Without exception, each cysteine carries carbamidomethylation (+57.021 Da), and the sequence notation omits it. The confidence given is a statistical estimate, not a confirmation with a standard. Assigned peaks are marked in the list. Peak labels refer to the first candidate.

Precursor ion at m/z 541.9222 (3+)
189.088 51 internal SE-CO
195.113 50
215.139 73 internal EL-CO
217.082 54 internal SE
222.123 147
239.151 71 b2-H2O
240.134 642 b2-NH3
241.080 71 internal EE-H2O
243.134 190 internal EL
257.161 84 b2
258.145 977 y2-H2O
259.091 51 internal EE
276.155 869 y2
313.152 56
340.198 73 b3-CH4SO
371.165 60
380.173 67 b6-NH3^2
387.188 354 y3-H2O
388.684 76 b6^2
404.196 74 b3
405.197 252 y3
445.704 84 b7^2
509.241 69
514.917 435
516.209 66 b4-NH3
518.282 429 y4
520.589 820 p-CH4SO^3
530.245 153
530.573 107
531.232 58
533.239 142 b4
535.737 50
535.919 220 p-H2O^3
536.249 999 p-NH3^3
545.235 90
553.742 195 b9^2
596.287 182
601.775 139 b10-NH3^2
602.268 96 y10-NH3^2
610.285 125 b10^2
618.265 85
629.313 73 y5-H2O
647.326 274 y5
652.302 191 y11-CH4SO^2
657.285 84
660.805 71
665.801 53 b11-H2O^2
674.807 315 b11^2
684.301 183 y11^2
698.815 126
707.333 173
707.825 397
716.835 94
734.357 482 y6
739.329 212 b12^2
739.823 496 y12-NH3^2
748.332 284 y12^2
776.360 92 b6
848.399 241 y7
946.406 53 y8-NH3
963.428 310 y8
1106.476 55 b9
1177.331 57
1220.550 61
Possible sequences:
  KQM[Oxidation]EKDNSELEEK 0.99
Error: -0.6 ppm; Matched intensity: 80%; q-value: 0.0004; Source protein: DNA repair protein RAD50 (RAD50, Q92878); Protein's organism: Homo sapiens; Neutral mass: 1622.745 Da; Order not fixed by the main ion series: none

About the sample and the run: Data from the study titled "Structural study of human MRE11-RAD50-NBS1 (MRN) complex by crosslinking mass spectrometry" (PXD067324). Species of origin: Homo sapiens. Crosslinking mass spectrometry of purified recombinant human MRE11-RAD50-NBS1 (MRN) complex bound to DNA in the presence of ATM, to support cryo-EM structural models of DNA end sensing. One crosslinked gel sample was injected twice with two stepped collision energy settings. Sample details: material: purified recombinant MRN complex with ATM and DNA; strain: Expi293F (expression host); treatment: BS3 crosslinking with 80 bp dsDNA, ATP and ATM; extract: in-gel trypsin digest. The digest was prepared with trypsin. Run on Orbitrap Exploris 480. Multiply charged fragments may be listed at their singly charged m/z, since the data were charge-deconvoluted.